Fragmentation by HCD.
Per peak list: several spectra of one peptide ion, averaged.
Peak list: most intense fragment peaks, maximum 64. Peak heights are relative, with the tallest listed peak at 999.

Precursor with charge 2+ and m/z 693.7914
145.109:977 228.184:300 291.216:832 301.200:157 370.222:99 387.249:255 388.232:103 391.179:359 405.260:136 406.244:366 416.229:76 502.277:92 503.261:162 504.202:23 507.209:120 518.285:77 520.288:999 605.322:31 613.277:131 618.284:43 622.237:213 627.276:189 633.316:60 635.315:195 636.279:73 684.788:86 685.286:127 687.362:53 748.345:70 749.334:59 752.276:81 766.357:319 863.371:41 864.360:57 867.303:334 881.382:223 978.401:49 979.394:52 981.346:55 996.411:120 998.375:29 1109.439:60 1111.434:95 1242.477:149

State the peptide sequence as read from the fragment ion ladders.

At charge 2+, a precursor m/z of 693.7914 gives a neutral mass of 1385.568 Da.

y fragments, read from the C-terminus, starting with one water and one proton (19.018):
y2 406.244: +387.226 = a gap that may be D + K(+144.10) (this step gives no order)
y3 520.288: +114.044 = N
y4 635.315: +115.027 = D
y5 766.357: +131.042 = M
y6 881.382: +115.025 = D
y7 996.411: +115.029 = D
y8 1111.434: +115.023 = D
From the last y ion to the whole peptide (MH+): 275.14 = M with the terminal +144.10

b ions, from the N-terminus, starting at a proton (1.007):
b2 391.179: +390.172 = a gap that may be D + M, after taking off the terminal +144.10 (this step gives no order)
b(n) 752.276: +361.097 = an unassigned stretch
b(n) 867.303: +115.027 = D
b(n) 981.346: +114.043 = N
Difference between MH+ less water and the last b ion: 387.22 = a gap that may be D + K(+144.10) (this step gives no order)

These steps get as far as [iTRAQ4plex]-MDDDMDN{387.226}, leaving the gaps open.

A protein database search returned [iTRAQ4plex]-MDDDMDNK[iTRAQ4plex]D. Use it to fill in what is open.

The gap of 387.226 is K[iTRAQ4plex]D, calculated 387.224.
Peptide mass: 1385.568 Da (calculated).

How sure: confident
Ion assignments: y3 = 520.288; tag ion = 145.109; y2 = 406.244; b2 = 391.179; b6 = 867.303; y5 = 766.357; NK[iTRAQ4plex] internal = 387.249; y6 = 881.382; y4 = 635.315; b8(2+) = 627.276; y3-NH3 = 503.261; prec-NH3(2+) = 685.286; y7 = 996.411; y2-H2O = 388.232; y8 = 1111.434; y3-H2O = 502.277; prec-H2O(2+) = 684.788; b5 = 752.276; y5-H2O = 748.345; MDNK[iTRAQ4plex] internal = 633.316; y5-NH3 = 749.334; y6-NH3 = 864.360; b7 = 981.346; y7-H2O+i = 979.394; y7-H2O = 978.401; y4-NH3 = 618.284; y6-H2O = 863.371